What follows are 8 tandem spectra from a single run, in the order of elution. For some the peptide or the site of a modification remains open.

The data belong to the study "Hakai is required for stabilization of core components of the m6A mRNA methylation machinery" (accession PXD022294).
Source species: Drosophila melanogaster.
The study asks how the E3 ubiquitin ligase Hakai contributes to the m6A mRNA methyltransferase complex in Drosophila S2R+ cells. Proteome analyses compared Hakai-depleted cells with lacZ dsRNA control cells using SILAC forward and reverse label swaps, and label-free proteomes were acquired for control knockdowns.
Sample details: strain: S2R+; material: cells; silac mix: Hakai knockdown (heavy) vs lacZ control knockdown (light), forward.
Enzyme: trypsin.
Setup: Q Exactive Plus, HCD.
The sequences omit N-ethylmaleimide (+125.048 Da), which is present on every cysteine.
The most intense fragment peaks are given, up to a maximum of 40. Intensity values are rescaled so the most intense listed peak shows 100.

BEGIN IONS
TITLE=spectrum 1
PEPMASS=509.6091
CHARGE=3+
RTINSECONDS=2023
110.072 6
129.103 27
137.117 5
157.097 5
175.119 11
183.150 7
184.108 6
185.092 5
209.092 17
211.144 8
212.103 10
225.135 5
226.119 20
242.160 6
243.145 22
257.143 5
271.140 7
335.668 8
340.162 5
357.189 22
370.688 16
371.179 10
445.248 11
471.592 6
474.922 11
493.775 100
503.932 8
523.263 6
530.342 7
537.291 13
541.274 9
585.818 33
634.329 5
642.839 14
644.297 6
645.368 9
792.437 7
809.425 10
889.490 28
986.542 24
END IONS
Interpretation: NKNPSPPFDQVKR (very high, 99%)
Fragment assignments:
* 157.097 = int. PS-CO
* 175.119 = y(1)
* 184.108 = int. NP-CO
* 185.092 = int. PS
* 212.103 = int. NP
* 225.135 = b(2)-H2O
* 226.119 = b(2)-NH3
* 243.145 = b(2)
* 271.140 = b(5)^2
* 340.162 = b(3)-NH3
* 357.189 = b(3)
* 445.248 = y(7)^2
* 471.592 = y(12)^3
* 493.775 = y(8)^2
* 503.932 = p-NH3^3
* 523.263 = b(5)-H2O
* 530.342 = y(4)
* 537.291 = y(9)^2
* 541.274 = b(5)
* 585.818 = y(10)^2
* 634.329 = y(11)-NH3^2
* 642.839 = y(11)^2
* 645.368 = y(5)
* 792.437 = y(6)
* 889.490 = y(7)
* 986.542 = y(8)

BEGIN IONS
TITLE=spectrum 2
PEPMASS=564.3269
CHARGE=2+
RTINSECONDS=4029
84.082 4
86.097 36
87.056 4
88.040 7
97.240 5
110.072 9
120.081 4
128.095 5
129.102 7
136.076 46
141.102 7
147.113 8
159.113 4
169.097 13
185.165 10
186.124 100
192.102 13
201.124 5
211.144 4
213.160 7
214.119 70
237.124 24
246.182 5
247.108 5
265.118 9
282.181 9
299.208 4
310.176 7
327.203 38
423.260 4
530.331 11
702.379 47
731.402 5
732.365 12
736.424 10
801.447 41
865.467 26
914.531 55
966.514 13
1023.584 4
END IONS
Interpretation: NVLVGDGNIVK (very high, 99%)
Fragment assignments:
* 84.082 = immonium K-NH3
* 86.097 = immonium L/I
* 87.056 = a(1)
* 88.040 = immonium D
* 129.102 = y(1)-H2O
* 147.113 = y(1)
* 185.165 = int. VL-CO
* 186.124 = a(2)
* 213.160 = int. VL
* 214.119 = b(2)
* 246.182 = y(2)
* 299.208 = a(3)
* 310.176 = b(3)-NH3
* 327.203 = b(3)
* 530.331 = y(5)
* 702.379 = y(7)
* 801.447 = y(8)
* 914.531 = y(9)
Apparently also in the isolation window: YTEAEILYK [z=2] - b(2) 265.118, y(3) 423.260, y(6) 736.424, y(7) 865.467, y(8) 966.514

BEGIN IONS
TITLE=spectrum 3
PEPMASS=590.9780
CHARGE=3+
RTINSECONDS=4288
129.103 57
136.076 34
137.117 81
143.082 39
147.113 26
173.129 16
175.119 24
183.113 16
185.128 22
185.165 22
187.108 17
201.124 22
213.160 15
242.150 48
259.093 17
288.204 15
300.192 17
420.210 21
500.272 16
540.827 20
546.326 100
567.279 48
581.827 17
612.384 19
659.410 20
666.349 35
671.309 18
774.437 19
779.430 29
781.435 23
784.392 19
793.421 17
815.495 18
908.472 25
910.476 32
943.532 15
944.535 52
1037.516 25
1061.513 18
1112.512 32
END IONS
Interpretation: IKEEPLDGDDIGTLQK (high, 90%)
Fragment assignments:
* 129.103 = y(1)-H2O
* 147.113 = y(1)
* 500.272 = b(4)
* 546.326 = y(5)
* 659.410 = y(6)
* 774.437 = y(7)
* 1061.513 = y(10)
* 1112.512 = b(10)

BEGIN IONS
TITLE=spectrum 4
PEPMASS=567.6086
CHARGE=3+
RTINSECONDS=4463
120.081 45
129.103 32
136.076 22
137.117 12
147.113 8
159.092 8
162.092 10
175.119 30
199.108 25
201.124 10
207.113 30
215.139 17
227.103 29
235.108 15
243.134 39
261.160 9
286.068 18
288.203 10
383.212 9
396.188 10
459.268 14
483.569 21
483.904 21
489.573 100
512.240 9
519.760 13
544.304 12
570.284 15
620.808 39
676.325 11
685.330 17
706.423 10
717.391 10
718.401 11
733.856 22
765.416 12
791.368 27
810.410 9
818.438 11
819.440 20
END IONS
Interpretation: FSPETTSGEGPHWLR (very high, 99%)
Fragment assignments:
* 120.081 = immonium F
* 159.092 = immonium W
* 175.119 = y(1)
* 207.113 = a(2)
* 235.108 = b(2)
* 288.203 = y(2)
* 383.212 = y(6)^2
* 489.573 = y(13)^3
* 519.760 = y(9)^2
* 570.284 = y(10)^2
* 620.808 = y(11)^2
* 676.325 = y(12)-H2O^2
* 685.330 = y(12)^2
* 733.856 = y(13)^2
* 765.416 = y(6)

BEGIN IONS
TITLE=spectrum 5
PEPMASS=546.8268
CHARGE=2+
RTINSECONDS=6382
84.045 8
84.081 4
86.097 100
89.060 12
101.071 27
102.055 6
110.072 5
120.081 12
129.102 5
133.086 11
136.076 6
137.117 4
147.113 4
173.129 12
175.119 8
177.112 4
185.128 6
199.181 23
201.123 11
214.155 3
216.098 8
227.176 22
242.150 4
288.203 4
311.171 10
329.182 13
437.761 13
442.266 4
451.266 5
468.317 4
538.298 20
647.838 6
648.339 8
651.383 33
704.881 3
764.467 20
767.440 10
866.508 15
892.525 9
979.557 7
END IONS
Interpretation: LSQILSYLR (very high, 99%)
Fragment assignments:
* 84.045 = immonium Q-NH3
* 86.097 = immonium L/I
* 101.071 = immonium Q
* 136.076 = immonium Y
* 173.129 = a(2)
* 175.119 = y(1)
* 199.181 = int. IL-CO
* 201.123 = b(2)
* 214.155 = int. QI-CO
* 216.098 = int. SQ
* 227.176 = int. IL
* 242.150 = int. QI
* 288.203 = y(2)
* 311.171 = b(3)-H2O
* 329.182 = b(3)
* 437.761 = y(7)-H2O^2
* 442.266 = b(4)
* 451.266 = y(3)
* 538.298 = y(4)
* 651.383 = y(5)
* 764.467 = y(6)
* 892.525 = y(7)
* 979.557 = y(8)

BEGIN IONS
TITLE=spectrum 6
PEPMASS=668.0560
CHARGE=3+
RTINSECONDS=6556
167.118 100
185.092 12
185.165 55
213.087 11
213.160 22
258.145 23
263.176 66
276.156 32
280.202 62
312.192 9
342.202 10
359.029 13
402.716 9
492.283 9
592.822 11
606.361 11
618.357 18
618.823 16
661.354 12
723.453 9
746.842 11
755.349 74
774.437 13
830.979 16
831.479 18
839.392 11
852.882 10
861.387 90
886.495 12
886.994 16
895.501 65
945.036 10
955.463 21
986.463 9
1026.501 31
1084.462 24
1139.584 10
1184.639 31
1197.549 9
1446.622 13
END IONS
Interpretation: LVELLLHPQQNVSTAALR (low, 45%); else LVELLIHPQQNVSTAALR (low, 45%)
The sequence fits with Ile and with Leu.
Fragment assignments (first sequence):
* 185.165 = a(2)
* 213.160 = b(2)
* 342.202 = b(3)
* 592.822 = y(11)^2
* 618.357 = y(6)
* 661.354 = y(12)^2
* 774.437 = y(14)^2
* 830.979 = y(15)^2
* 831.479 = y(15)^2 iso1
* 886.495 = y(16)-H2O^2
* 886.994 = y(16)-NH3^2
* 895.501 = y(16)^2
* 945.036 = y(17)^2
* 1184.639 = y(11)

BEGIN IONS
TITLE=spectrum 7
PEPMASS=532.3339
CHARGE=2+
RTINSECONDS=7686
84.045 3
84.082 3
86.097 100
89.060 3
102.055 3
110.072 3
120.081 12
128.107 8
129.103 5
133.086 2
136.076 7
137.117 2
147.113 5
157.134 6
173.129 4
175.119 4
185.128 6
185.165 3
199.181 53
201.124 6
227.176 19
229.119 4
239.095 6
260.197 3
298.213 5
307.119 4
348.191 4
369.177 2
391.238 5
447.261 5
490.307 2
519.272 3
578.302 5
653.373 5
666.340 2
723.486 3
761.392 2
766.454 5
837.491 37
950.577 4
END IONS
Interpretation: IIALYVMIK (very high, 99%)
Fragment assignments:
* 84.082 = immonium K-NH3
* 86.097 = immonium L/I
* 129.103 = y(1)-H2O
* 136.076 = immonium Y
* 147.113 = y(1)
* 157.134 = int. IA-CO
* 185.128 = int. IA
* 199.181 = a(2)
* 227.176 = b(2)
* 260.197 = y(2)
* 298.213 = b(3)
* 348.191 = int. ALY
* 391.238 = y(3)
* 447.261 = int. ALYV
* 490.307 = y(4)
* 653.373 = y(5)
* 766.454 = y(6)
* 837.491 = y(7)
* 950.577 = y(8)

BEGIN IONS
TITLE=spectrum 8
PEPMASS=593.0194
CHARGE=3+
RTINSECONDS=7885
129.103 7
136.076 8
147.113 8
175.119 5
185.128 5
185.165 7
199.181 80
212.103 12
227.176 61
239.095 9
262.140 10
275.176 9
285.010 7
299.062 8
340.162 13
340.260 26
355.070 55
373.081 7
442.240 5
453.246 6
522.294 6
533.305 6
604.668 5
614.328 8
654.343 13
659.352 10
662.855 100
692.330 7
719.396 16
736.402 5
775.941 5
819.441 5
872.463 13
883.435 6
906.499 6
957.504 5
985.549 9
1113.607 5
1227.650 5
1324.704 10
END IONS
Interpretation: LILLPNQINVHFIDK (very high, 99%)
Fragment assignments:
* 129.103 = y(1)-H2O
* 147.113 = y(1)
* 199.181 = a(2)
* 212.103 = int. PN
* 227.176 = b(2)
* 262.140 = y(2)
* 340.162 = int. PNQ
* 340.260 = b(3)
* 453.246 = int. LPNQ
* 522.294 = y(4)
* 614.328 = y(10)^2
* 654.343 = y(11)-NH3^2
* 659.352 = y(5)
* 662.855 = y(11)^2
* 719.396 = y(12)^2
* 775.941 = y(13)^2
* 872.463 = y(7)
* 985.549 = y(8)
* 1113.607 = y(9)
* 1227.650 = y(10)
* 1324.704 = y(11)